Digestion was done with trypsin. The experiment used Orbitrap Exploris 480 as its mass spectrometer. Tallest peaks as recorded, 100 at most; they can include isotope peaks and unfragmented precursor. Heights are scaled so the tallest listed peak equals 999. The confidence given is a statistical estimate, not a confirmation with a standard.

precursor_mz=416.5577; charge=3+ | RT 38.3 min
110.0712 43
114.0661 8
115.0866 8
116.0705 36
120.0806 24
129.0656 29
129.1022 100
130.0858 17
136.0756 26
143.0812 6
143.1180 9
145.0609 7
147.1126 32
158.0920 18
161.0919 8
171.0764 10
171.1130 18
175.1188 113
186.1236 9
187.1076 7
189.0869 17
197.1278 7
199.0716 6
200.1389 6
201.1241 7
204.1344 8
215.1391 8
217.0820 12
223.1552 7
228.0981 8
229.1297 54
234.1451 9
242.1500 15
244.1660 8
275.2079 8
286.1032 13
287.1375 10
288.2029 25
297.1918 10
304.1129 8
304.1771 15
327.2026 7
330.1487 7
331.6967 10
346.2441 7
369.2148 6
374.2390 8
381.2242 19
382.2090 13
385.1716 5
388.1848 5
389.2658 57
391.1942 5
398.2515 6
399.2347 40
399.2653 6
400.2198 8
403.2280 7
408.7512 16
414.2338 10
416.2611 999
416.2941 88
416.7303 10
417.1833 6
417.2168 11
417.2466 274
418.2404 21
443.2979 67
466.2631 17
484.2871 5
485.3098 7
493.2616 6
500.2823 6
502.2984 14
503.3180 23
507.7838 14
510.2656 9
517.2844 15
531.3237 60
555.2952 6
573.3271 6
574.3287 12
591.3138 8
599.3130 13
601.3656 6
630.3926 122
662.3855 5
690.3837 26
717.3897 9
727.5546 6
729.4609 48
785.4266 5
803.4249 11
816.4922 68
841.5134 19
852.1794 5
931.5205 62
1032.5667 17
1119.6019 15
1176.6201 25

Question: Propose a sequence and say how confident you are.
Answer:
  AGSTDSVVIRDK (0.99)

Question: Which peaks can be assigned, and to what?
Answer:
129.0656  b2
129.1022  y1-H2O
130.0858  y1-NH3
147.1126  y1
286.1032  internal-STD-H2O
304.1129  internal-STD
408.7512  y7²⁺
418.2404  y3
466.2631  y8²⁺
484.2871  internal-VIRD
507.7838  y9-H2O²⁺
531.3237  y4
630.3926  y5
729.4609  y6
816.4922  y7
931.5205  y8
1032.5667  y9
1119.6019  y10
1176.6201  y11

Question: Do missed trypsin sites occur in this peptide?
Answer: The number of missed sites is 1: after R10.

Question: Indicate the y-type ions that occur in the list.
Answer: y1, y3, y4, y5, y6, y7, y8, y9, y10 and y11.

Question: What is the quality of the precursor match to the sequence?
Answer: We calculate m/z 416.5579, so the error is -0.4 ppm.